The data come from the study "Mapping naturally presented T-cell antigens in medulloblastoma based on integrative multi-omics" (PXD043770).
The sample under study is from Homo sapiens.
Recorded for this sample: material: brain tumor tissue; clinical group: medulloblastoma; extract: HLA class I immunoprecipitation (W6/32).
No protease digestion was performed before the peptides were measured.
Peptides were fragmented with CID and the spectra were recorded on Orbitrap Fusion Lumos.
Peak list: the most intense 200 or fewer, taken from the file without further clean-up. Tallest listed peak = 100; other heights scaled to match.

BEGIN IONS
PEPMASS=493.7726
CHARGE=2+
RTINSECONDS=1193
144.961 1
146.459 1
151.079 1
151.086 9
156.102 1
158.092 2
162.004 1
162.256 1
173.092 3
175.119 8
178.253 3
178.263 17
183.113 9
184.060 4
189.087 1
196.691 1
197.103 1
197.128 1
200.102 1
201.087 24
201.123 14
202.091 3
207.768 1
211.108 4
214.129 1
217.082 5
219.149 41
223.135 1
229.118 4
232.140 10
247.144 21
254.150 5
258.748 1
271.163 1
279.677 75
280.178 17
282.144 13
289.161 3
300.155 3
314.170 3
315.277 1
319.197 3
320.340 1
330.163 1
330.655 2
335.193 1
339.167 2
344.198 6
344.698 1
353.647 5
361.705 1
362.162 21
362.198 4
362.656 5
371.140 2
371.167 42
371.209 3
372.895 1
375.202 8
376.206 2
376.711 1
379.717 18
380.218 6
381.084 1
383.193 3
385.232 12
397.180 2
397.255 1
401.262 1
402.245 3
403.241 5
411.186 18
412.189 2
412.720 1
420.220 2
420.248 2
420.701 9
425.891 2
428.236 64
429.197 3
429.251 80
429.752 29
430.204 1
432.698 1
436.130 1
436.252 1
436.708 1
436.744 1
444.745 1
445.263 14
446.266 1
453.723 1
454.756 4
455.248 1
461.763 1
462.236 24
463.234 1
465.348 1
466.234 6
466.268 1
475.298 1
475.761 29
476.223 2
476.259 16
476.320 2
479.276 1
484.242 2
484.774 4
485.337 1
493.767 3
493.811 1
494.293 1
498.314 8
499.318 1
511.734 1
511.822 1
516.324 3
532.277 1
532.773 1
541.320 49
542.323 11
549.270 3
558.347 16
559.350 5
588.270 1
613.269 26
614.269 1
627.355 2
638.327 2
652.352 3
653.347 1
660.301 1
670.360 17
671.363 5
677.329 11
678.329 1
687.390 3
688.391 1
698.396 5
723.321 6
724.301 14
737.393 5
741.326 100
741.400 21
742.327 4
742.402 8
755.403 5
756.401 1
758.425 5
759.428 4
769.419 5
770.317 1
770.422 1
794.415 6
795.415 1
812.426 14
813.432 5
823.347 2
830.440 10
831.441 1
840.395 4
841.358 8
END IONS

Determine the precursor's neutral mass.
Mass (neutral) 985.531 Da, computed as (m/z − 1.00728) × 2.

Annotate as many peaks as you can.
175.119 [y1]; 232.140 [y2]; 445.263 [y4]; 223.135 [y4^2+]; 558.347 [y5]; 279.677 [y5^2+]; 687.390 [y6]; 344.198 [y6^2+]; 758.425 [y7]; 379.717 [y7^2+]; 429.251 [y8^2+]; 229.118 [b2]; 300.155 [b3]; 429.197 [b4]; 755.403 [b7]; 812.426 [b8]; 158.092 [y1-NH3]; 214.129 [y2-H2O]; 428.236 [y4-NH3]; 541.320 [y5-NH3]; 271.163 [y5-NH3^2+]; 670.360 [y6-NH3]; 335.193 [y6-H2O^2+]; 741.400 [y7-NH3]; 420.248 [y8-H2O^2+]; 211.108 [b2-H2O]; 282.144 [b3-H2O]; 411.186 [b4-H2O]; 737.393 [b7-H2O]; 794.415 [b8-H2O]; 201.123 [a2]; 173.092 [int. AE-CO]; 201.087 [int. AE]; 314.170 [int. AEL]; 202.091 [int. AE isotope]; 280.178 [y5^2+ isotope]; 344.698 [y6^2+ isotope]; 380.218 [y7^2+ isotope]; 412.189 [b4-H2O isotope]; 429.752 [y8^2+ isotope]; 430.204 [b4 isotope]; 446.266 [y4 isotope]; 542.323 [y5-NH3 isotope]; 559.350 [y5 isotope]; 671.363 [y6-NH3 isotope]; 688.391 [y6 isotope]; 742.402 [y7-NH3 isotope]; 756.401 [b7 isotope]; 759.428 [y7 isotope]; 795.415 [b8-H2O isotope]; 813.432 [b8 isotope]

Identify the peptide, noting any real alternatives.
EVAELGRGR
Confidence: secure
Could also be: -

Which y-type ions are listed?
y1, y2, y4, y5, y6, y7 and y8.